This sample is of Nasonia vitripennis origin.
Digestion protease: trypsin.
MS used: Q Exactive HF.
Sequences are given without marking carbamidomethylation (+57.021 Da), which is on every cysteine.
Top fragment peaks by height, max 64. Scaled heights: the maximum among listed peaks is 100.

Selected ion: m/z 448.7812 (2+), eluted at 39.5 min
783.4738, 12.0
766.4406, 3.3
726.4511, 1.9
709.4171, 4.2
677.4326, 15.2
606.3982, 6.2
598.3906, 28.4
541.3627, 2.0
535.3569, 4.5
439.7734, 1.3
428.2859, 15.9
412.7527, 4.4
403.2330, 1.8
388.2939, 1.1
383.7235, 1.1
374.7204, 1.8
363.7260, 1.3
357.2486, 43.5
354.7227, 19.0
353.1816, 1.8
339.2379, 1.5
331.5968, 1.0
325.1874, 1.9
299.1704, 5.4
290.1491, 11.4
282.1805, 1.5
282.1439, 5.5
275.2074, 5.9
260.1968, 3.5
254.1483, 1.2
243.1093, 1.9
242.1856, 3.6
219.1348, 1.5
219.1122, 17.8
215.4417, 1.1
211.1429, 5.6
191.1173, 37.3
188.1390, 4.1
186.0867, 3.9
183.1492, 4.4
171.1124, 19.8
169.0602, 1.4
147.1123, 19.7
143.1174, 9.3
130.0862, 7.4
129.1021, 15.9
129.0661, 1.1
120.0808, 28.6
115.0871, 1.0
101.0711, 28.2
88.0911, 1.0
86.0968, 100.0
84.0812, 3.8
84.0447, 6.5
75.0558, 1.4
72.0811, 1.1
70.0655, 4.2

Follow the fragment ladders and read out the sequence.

The precursor at m/z 448.7812 with charge 2+ has a neutral mass of 895.548 Da.

y series, reading in from the C-terminus, initial value water plus a proton (19.018):
y1 147.1123: +128.0945 = K
y2 260.1968: +113.0845 = L/I
y3 357.2486: +97.0518 = P
y4 428.2859: +71.0373 = A
y6 598.3906: +170.1047 = a gap, perhaps A + V, or G + L/I
y7 726.4511: +128.0605 = Q
y8 783.4738: +57.0227 = G
Subtract the last y ion from the whole peptide (MH+): 113.08 = L/I

In the b series, reading runs from the N-terminus and begins at a proton (1.007):
b2 171.1124: +170.1051 = a gap, perhaps A + V, or G + L/I
b3 299.1704: +128.0580 = Q

From these steps alone: LGQ<170.1047>APLK. Mass does not tell L from I, so L stands for either.

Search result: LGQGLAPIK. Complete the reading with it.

GL weighs 170.106, for the gap of 170.1047.
Whole peptide: calculated 895.549 Da, measured 895.548.

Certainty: high
Peaks accounted for: imm. L/I = 86.0968 | y3+ = 357.2486 | y6+ = 598.3906 | imm. Q = 101.0711 | b2+ = 171.1124 | y1+ = 147.1123 | y4+ = 428.2859 | y1-H2O+ = 129.1021 | y8+ = 783.4738 | a2+ = 143.1174 | y1-NH3+ = 130.0862 | imm. Q-NH3 = 84.0447 | internal PI = 211.1429 | b3-NH3+ = 282.1439 | b3+ = 299.1704 | internal PI-CO = 183.1492 | imm. P = 70.0655 | y7-NH3+ = 709.4171 | internal GQ = 186.0867 | imm. K-NH3 = 84.0812 | y2-H2O+ = 242.1856 | y2+ = 260.1968 | y8-NH3+ = 766.4406 | internal GQG = 243.1093 | y7+ = 726.4511 | internal LAP = 282.1805 | y3-H2O+ = 339.2379 | y7++ = 363.7260 | prec-H2O++ = 439.7734 | y8-NH3++ = 383.7235